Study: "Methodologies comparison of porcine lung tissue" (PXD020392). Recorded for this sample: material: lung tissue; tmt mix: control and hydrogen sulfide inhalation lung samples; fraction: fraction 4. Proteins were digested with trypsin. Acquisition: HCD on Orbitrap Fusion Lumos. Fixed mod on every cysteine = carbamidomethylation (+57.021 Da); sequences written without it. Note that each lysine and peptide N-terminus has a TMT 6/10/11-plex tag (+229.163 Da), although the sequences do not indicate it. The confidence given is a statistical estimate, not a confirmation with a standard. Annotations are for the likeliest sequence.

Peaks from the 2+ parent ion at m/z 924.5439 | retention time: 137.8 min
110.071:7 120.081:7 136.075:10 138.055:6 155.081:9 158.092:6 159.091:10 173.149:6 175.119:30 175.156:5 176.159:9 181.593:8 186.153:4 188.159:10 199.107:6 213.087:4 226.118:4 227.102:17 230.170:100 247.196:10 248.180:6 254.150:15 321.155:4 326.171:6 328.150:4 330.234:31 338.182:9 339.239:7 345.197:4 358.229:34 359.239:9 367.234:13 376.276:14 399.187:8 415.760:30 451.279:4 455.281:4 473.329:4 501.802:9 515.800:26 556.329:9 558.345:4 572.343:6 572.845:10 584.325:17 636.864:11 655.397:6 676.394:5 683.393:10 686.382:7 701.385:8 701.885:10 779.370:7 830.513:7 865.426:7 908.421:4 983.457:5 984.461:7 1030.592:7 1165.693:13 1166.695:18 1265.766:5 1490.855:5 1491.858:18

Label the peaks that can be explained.
230.17 [intact tag] | 358.23 [b1] | 330.23 [a1] | 175.12 [y1] | 1166.70 [y11 13C] | 584.33 [b3] | 254.15 [int. VPG] | 1165.69 [y11] | 367.23 [int. PGVI] | 683.39 [b4] | 359.24 [y3] | 556.33 [a3] | 399.19 [int. PTEA] | 686.38 [y6] | 326.17 [int. PEV] | 655.40 [a4] | 158.09 [y1-NH3] | 1490.86 [y14] | 328.15 [int. PTE] | 455.28 [b2]

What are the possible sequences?
QPEVPGVILPTEALR
Assignment confidence: 0.99
Further peaks fit a co-eluting peptide: KQDAELEEVTWGFGPASEYR [z=3] - 338.18 [y2] | 779.37 [y7] | 830.51 [b3] | 983.46 [y9] | 1030.59 [b5]